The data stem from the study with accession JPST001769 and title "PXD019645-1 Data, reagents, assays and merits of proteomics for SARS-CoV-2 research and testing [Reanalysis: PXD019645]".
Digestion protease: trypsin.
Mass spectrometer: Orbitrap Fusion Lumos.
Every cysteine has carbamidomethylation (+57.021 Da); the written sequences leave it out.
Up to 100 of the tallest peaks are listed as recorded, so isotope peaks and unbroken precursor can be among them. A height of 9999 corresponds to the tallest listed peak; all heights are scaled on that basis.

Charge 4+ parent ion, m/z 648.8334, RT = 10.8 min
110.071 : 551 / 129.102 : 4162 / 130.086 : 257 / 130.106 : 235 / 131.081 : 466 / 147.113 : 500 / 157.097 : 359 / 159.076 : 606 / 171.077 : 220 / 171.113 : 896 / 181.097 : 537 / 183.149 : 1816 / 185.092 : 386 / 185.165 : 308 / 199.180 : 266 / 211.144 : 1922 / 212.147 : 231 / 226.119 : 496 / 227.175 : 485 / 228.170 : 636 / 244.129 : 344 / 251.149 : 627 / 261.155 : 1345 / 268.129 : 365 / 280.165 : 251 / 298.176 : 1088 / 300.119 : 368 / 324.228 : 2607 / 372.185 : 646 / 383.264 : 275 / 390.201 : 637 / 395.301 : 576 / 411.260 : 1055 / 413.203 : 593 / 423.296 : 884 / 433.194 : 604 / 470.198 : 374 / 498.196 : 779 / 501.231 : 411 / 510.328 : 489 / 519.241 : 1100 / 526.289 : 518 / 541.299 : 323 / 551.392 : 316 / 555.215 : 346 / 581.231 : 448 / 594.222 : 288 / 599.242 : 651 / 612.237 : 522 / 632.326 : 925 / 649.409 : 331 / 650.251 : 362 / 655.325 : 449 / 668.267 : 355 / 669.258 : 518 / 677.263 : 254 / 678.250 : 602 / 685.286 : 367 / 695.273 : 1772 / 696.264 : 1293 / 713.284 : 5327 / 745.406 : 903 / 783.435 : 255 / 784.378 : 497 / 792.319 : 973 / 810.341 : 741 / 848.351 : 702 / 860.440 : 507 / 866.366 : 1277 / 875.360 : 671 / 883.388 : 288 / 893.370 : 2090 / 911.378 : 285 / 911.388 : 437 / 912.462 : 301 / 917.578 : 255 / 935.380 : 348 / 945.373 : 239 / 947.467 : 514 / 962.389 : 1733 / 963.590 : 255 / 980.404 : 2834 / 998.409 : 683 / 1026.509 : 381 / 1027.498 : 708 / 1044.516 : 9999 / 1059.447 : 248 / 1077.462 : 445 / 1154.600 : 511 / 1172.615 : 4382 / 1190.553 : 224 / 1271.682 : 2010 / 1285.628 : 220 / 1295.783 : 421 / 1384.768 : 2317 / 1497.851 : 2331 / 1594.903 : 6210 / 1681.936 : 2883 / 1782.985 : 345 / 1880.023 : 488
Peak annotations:
y1 +K 147.113
y2 +N 261.155
y2++ 131.081
y3 +E 390.201
y4 +E 519.241
y5 +L 632.326
y6 +L 745.406
y7 +D 860.440
y8 +S 947.467
y9 +P 1044.516
y10 +K 1172.615
y11 +V 1271.682
y12 +L 1384.768
y13 +L 1497.851
y14 +P 1594.903
y15 +S 1681.936
y16 +T 1782.985
y17 +P 1880.023
b2 +TG 159.076
b5 +SDH 498.196
b6 +T 599.242
b7 +N 713.284
b8 +P 810.341
b9 +T 911.388
b10 +S 998.409
y1-H2O 129.102
y1-NH3 130.086
y2-NH3 244.129
y3-H2O 372.185
y4-H2O 501.231
y9-H2O 1026.509
y9-NH3 1027.498
y10-H2O 1154.600
b6-H2O 581.231
b7-H2O 695.273
b7-NH3 696.264
b8-H2O 792.319
b9-H2O 893.370
b10-H2O 980.404
b11-H2O 1077.462
b12-H2O 1190.553
a5 470.198
a7 685.286
a9 883.388
internal SP-CO 157.097
internal PL-CO 183.149
internal SP 185.092
internal LL-CO 199.180
internal PL 211.144
internal LL 227.175
internal VK 228.170
internal SPL-H2O 280.165
internal SPL 298.176
internal PSD 300.119
internal PLL 324.228
internal SPLL 411.260
internal PSDL 413.203
internal PLLV 423.296
internal PSDLL 526.289
internal PLLVK 551.392
internal PSDLLE 655.325
imm H 110.071
y1-H2O isotope 130.106
internal PL isotope 212.147
Top hit: TGSDHTNPTSPLLVKPSDLLEENK (confidence 99%)
PTMs: none | Formula: C111H182N30O41 | Calculated mass: 2591.3079 Da | Explained intensity: 83% | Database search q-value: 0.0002 | Precursor neutral mass: 2591.304 Da